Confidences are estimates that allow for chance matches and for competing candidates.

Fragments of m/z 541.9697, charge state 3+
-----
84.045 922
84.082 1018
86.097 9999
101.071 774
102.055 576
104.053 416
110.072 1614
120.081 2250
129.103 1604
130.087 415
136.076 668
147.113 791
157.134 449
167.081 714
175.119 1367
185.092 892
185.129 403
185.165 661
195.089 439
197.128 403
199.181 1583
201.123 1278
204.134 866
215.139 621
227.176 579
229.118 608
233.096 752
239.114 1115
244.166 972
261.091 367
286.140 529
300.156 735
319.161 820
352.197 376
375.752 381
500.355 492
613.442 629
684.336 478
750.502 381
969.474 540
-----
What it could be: {"EMLVDGQTHLVLIR": 0.90}
Modified residues: none; Calculated monoisotopic mass: 1622.8814 Da; Matched intensity: 55%; Bonds covered: 5 of 13; Neutral mass: 1622.887 Da; Order not shown by the fragments: E1-M2, L3-T8, V11-I13
Peak labels: {"immonium E-H2O": 84.045, "immonium L/I": 86.097, "immonium Q": 101.071, "a1": 102.055, "immonium M": 104.053, "immonium H": 110.072, "y1": 175.119, "int(LI-CO)": 199.181, "int(LI)": 227.176, "a2": 233.096, "int(TH)": 239.114, "b2": 261.091, "int(THL)": 352.197, "y6 2+": 375.752, "y4": 500.355, "y5": 613.442, "y6": 750.502}

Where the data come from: Organism: Felis catus. Sample details: material: brain tissue; health: healthy. Proteins were proteolysed with trypsin. MS/MS on Q Exactive HF, fragmentation by HCD.